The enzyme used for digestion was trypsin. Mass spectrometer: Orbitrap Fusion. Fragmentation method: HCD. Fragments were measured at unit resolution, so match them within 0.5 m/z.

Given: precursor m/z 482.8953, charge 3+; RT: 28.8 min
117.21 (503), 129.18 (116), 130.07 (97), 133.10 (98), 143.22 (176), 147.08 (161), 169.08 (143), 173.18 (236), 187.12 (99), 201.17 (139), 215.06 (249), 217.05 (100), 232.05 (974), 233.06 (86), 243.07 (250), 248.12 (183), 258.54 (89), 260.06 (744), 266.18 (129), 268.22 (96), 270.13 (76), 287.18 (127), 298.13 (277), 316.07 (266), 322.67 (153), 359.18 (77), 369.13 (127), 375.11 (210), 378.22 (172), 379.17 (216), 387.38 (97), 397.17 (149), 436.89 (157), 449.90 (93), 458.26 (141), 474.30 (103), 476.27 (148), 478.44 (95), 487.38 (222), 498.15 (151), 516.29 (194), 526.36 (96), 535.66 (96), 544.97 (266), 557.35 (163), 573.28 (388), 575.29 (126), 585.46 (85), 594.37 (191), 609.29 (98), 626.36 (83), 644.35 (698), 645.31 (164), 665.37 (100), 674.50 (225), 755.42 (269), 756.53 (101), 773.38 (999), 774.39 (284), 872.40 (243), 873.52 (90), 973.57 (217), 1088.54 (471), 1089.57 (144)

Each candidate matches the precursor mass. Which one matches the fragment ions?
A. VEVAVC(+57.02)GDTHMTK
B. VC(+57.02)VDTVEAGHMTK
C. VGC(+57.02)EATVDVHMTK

Chosen: B (VC(+57.02)VDTVEAGHMTK).

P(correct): 99%
Fragment assignments:
- y1, 147.08
- a2, 232.05
- y2, 248.12
- b2, 260.06
- y5^2, 287.18
- y6^2, 322.67
- b3, 359.18
- y3, 379.17
- y7^2, 387.38
- y8^2, 436.89
- b4, 474.30
- y9^2, 487.38
- y4, 516.29
- y10^2, 544.97
- y5, 573.28
- b5, 575.29
- y11^2, 594.37
- y6-18, 626.36
- y6, 644.35
- y6+i, 645.31
- y12^2, 674.50
- y7-18, 755.42
- y7-18+i, 756.53
- y7, 773.38
- y7+i, 774.39
- y8, 872.40
- y8+i, 873.52
- y9, 973.57
- y10, 1088.54
- y10+i, 1089.57